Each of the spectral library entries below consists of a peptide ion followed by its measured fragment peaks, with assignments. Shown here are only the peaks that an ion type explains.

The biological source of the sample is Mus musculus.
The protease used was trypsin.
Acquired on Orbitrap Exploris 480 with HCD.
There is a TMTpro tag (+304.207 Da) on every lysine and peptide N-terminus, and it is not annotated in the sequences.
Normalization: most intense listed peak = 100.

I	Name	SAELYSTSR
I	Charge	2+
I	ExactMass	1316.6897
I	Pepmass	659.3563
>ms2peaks
1) peak 705.415 100 (b4)
2) peak 592.330 98 (b3)
3) peak 175.120 81 (y1)
4) peak 726.383 68 (y6)
5) peak 136.077 56 (immonium Y)
6) peak 868.480 30 (b5)
7) peak 158.093 26 (y1-NH3)
8) peak 245.126 26 (y2-NH3)
9) peak 926.462 23 (y8)
10) peak 450.234 22 (y4)
11) peak 613.299 20 (y5)
12) peak 650.351 19 (precursor-H2O^2)
13) peak 392.249 18 (b1)
14) peak 955.512 18 (b6)
15) peak 433.207 17 (y4-NH3)
16) peak 262.153 16 (y2)
17) peak 305.216 14 (whole tag)
18) peak 463.287 12 (b2)
19) peak 855.427 12 (y7)
20) peak 677.421 11 (a4)
21) peak 937.502 11 (b6-H2O)
22) peak 346.174 10 (y3-NH3)
23) peak 363.201 10 (y3)
24) peak 157.109 8 (y1-H2O)
25) peak 564.335 8 (a3)
26) peak 314.173 8 (int(AEL))
27) peak 709.352 7 (y6-NH3)
28) peak 1125.574 7 (b8-H2O)
$$$$
Assignment confidence: 0.99

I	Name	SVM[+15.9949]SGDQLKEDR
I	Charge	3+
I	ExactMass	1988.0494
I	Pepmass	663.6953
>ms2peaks
1) peak 642.362 100 (precursor-CH4SO^3)
2) peak 175.120 51 (y1)
3) peak 463.323 49 (a2)
4) peak 546.824 30 (y6^2)
5) peak 833.438 19 (b6-CH4SO)
6) peak 290.148 15 (y2)
7) peak 305.216 15 (whole tag)
8) peak 392.249 13 (b1)
9) peak 632.847 11 (y8^2)
10) peak 1434.757 11 (y10-CH4SO)
11) peak 491.319 8 (b2)
12) peak 364.254 8 (a1)
13) peak 1351.726 8 (y9)
14) peak 897.436 8 (b6)
15) peak 574.357 7 (b3-CH4SO)
16) peak 158.093 6 (y1-NH3)
17) peak 851.499 5 (y4)
18) peak 273.121 5 (y2-NH3)
$$$$
Assignment confidence: 0.99

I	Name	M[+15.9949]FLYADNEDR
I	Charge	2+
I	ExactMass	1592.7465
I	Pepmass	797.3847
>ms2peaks
1) peak 765.387 100 (precursor-CH4SO^2)
2) peak 533.235 90 (y4)
3) peak 175.120 81 (y1)
4) peak 290.148 24 (y2)
5) peak 648.408 18 (b3-CH4SO)
6) peak 305.216 15 (whole tag)
7) peak 1142.518 15 (y9)
8) peak 136.077 14 (immonium Y)
9) peak 997.538 14 (b6-CH4SO)
10) peak 882.366 13 (y7)
11) peak 995.449 13 (y8)
12) peak 535.324 10 (b2-CH4SO)
13) peak 712.408 10 (b3)
14) peak 158.093 9 (y1-NH3)
15) peak 811.474 9 (b4-CH4SO)
16) peak 599.322 8 (b2)
17) peak 452.254 8 (b1)
18) peak 516.207 7 (y4-NH3)
19) peak 273.121 6 (y2-NH3)
20) peak 648.263 5 (y5)
21) peak 882.509 5 (b5-CH4SO)
22) peak 719.299 5 (y6)
$$$$
Assignment confidence: 0.99

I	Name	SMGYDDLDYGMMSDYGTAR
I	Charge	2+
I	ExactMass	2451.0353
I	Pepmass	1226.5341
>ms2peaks
1) peak 567.292 100 (y5)
2) peak 1252.524 62 (y11+i)
3) peak 1251.522 52 (y11)
4) peak 175.120 42 (y1)
5) peak 305.216 22 (whole tag)
6) peak 973.433 20 (b6)
7) peak 392.249 20 (b1)
8) peak 1595.668 20 (y14+i)
9) peak 136.077 19 (immonium Y)
10) peak 1479.636 15 (y13)
11) peak 1202.549 13 (b8+i)
12) peak 1594.664 13 (y14)
13) peak 1201.546 12 (b8)
14) peak 858.406 11 (b5)
15) peak 1367.547 10 (y12+i)
16) peak 1089.455 9 (y10+i)
17) peak 404.228 9 (y4)
18) peak 523.291 9 (b2)
19) peak 549.286 9 (y5-H2O)
20) peak 580.313 8 (b3)
21) peak 158.094 7 (y1-NH3)
22) peak 715.382 7 (a4)
23) peak 246.158 7 (y2)
24) peak 1366.550 7 (y12)
25) peak 1088.457 7 (y10)
26) peak 364.254 5 (a1)
27) peak 900.396 5 (y8)
28) peak 743.378 5 (b4)
$$$$
Assignment confidence: 0.99